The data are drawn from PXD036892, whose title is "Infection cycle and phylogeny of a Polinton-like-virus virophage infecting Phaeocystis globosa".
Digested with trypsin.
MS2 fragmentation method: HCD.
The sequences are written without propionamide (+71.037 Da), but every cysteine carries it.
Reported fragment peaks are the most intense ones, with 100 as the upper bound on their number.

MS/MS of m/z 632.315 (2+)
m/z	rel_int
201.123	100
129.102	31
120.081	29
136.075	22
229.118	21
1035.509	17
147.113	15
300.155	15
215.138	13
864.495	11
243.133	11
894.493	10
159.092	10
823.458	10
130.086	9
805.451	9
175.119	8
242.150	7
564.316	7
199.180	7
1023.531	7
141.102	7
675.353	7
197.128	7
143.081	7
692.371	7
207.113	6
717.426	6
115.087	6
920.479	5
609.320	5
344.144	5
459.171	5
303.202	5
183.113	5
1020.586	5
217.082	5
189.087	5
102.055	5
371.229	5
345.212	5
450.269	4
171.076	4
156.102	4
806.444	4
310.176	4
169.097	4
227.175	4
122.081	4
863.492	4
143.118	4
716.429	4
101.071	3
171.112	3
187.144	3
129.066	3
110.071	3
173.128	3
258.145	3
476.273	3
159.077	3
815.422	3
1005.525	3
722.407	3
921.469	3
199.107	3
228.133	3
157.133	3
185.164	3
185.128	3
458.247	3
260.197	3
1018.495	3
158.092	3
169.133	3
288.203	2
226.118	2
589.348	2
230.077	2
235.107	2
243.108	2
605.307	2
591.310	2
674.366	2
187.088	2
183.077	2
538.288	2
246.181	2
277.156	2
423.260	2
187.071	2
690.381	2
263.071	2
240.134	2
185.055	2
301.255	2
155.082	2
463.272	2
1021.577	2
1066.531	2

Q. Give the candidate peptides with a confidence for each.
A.
1) DIDDIQNFGVK | 99%

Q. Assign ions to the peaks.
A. {"imm. Q": 101.071, "imm. F": 120.081, "y(1)-18": 129.102, "y(1)-17": 130.086, "y(1)": 147.113, "a(2)": 201.123, "b(2)": 229.118, "y(2)": 246.181, "y(3)": 303.202, "b(3)": 344.144, "y(4)": 450.269, "b(4)": 459.171, "y(5)": 564.316, "y(6)": 692.371, "y(7)": 805.451, "y(8)": 920.479, "y(9)": 1035.509}

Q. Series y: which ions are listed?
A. y1, y2, y3, y4, y5, y6, y7, y8 and y9.

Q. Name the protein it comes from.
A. Pyruvate kinase (PANT1444_LOCUS8040, A0A7S0EFE3, Phaeocystis antarctica), residues 180 to 190; it is shared, with other genes numbering 1.

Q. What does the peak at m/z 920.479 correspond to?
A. Peak m/z 920.479 -> y(8): the last 8 residues (DIQNFGVK), charge 1+.

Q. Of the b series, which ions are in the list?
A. b2, b3 and b4.